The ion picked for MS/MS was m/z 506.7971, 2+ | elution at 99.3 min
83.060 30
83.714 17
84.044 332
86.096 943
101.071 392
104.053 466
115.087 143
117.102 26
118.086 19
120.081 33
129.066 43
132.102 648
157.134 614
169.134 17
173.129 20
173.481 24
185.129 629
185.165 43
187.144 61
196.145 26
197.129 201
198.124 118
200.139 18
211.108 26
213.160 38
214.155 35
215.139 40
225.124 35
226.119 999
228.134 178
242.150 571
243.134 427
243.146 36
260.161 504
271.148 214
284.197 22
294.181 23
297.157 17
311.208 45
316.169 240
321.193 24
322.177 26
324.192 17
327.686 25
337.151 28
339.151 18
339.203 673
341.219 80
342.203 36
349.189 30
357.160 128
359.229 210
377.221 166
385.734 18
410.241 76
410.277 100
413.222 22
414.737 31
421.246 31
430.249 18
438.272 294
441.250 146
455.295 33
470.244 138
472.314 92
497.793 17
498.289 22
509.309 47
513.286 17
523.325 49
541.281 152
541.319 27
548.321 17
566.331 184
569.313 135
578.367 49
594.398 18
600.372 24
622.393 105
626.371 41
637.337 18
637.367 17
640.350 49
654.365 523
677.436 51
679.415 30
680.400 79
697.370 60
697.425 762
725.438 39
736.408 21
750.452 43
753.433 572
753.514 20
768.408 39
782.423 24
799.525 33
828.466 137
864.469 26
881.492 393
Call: ALMPQLVQL
Estimated confidence: 99%
Formula: C46H81N11O12S
Monoisotopic mass: 1011.5787 Da
Observed mass: 1011.580 Da
Fragment annotation: PQ internal = 226.119; imm(L/I) = 86.096; y6 = 697.425; PQL internal = 339.203; y1 = 132.102; b2 = 185.129; a2 = 157.134; b7 = 753.433; y2-18 = 242.150; b6 = 654.365; y2 = 260.161; imm(M) = 104.053; y2-17 = 243.134; b8 = 881.492; imm(Q) = 101.071; imm(Q-17) = 84.044; PQLV internal = 438.272; b3 = 316.169; y3 = 359.229; PQLVQ internal = 566.331; VQ internal = 228.134; b5 = 541.281; LMPQ internal = 470.244; y7 = 828.466; MPQ internal = 357.160; PQ-28 internal = 198.124; y4 = 472.314; y3-18 = 341.219; y6-17 = 680.400; LV-28 internal = 185.165; a6 = 626.371; a7 = 725.438; LV internal = 213.160; y3-17 = 342.203; b8-17 = 864.469; y5 = 600.372; b4 = 413.222; precursor-17^2 = 498.289; b7-17 = 736.408; VQ-28 internal = 200.139; b6-17 = 637.337; precursor-18^2 = 497.793; a5 = 513.286

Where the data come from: Biological source: Homo sapiens. The sample: run type: fraction series; strain: SK-N-MC expressing HLA-A*02:01; material: cells; health: Ewing sarcoma; treatment: interferon gamma; dose: 100 IU/mL; time: 24 h; extract: HLA class I peptides (bb7.2 immunoprecipitation); fraction: 1. No protease was added before measurement. The fragmentation method was HCD, and the measurements were made on Orbitrap Fusion.